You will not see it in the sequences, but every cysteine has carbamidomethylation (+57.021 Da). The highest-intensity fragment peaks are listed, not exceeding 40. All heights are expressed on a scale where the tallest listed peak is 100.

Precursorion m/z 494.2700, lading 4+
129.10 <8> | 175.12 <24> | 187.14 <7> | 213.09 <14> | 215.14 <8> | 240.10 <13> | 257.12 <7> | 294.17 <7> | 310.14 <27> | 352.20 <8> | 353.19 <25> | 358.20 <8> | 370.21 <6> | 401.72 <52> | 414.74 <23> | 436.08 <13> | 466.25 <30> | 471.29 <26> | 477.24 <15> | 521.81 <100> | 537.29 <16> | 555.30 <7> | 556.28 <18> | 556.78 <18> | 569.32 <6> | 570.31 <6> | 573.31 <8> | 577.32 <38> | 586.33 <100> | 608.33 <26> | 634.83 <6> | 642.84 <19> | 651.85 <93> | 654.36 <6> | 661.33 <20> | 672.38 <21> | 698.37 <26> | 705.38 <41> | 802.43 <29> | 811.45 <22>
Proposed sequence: MKLQ(deam)AVMETLLQRQQR
ID confidence: confident
Competing matches: none
PTMs: deamidation on Q4 | Precursor mass error: -2.1 ppm | Intensity explained: 61% | Protein match: AT-rich interactive domain-containing protein 3A (ARID3A, Q99856) | Residues whose order the peaks leave open: M1-A5, R13-Q15
Fragment ions:
- 586.33: y9²⁺
- 521.81: y8²⁺
- 651.85: y10²⁺
- 577.32: y9-H2O²⁺
- 698.37: y5-NH3
- 471.29: y7²⁺
- 175.12: y1
- 414.74: y6²⁺
- 811.45: y6-NH3
- 672.38: b6
- 642.84: y10-H2O²⁺
- 556.28: b5-NH3
- 358.20: y5²⁺
- 573.31: b5
- 215.14: TL internal
- 187.14: TL-CO internal
- 555.30: b5-H2O
- 257.12: QQ internal
- 294.17: y4²⁺
- 570.31: y4-NH3
- 654.36: b6-H2O

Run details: Species of origin: Homo sapiens. Proteins were subjected to digestion with trypsin. Precursor fragmentation: HCD.